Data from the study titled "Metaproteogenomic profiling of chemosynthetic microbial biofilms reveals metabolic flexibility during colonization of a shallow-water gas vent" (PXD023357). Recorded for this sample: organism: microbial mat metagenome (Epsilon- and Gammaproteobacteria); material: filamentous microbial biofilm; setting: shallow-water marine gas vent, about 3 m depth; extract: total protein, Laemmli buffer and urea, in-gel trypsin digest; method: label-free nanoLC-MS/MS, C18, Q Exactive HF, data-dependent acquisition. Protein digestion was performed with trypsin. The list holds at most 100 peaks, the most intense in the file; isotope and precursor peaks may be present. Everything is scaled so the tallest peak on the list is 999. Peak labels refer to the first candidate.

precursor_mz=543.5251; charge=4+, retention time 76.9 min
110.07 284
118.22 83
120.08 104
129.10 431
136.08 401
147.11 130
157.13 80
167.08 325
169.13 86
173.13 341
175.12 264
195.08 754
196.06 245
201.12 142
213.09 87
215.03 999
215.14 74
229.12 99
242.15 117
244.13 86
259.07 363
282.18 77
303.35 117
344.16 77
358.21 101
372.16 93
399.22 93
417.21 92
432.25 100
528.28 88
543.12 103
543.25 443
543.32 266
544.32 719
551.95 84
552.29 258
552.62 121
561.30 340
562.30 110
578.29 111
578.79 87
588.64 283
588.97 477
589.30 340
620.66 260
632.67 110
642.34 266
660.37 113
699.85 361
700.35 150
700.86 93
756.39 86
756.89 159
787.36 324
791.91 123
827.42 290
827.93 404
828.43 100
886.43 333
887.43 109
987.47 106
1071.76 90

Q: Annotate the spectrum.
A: 175.12 = y1, 432.25 = y4, 561.30 = y5, 660.37 = y6, 399.22 = y7^2, 578.29 = y10^2, 642.34 = y11^2, 699.85 = y12^2, 756.39 = y13^2, 791.91 = y14^2, 528.28 = y14^3, 827.42 = y15^2, 551.95 = y15^3, 358.21 = y3-NH3, 213.09 = b2-CH4SO, 259.07 = b2-H2O, 372.16 = b3-H2O, 110.07 = imm H, 562.30 = y5 13C, 578.79 = y10^2 13C, 700.35 = y12^2 13C, 700.86 = y12^2 13C2, 827.93 = y15^2 13C, 828.43 = y15^2 13C2

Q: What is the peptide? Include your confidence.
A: {"EM[Oxidation]LQAAIDKTQEHVEGTVR": "99%"}

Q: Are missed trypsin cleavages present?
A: 1; cleavage was missed after K9.

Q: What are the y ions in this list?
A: y1, y4, y5, y6, y7, y10, y11, y12, y13, y14 and y15.

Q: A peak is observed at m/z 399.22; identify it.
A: What appears at m/z 399.22 is y7^2, namely the last 7 residues (HVEGTVR), charge 2+.

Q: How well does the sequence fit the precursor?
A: The m/z should be 543.5245 in theory, so the error is +1.1 ppm.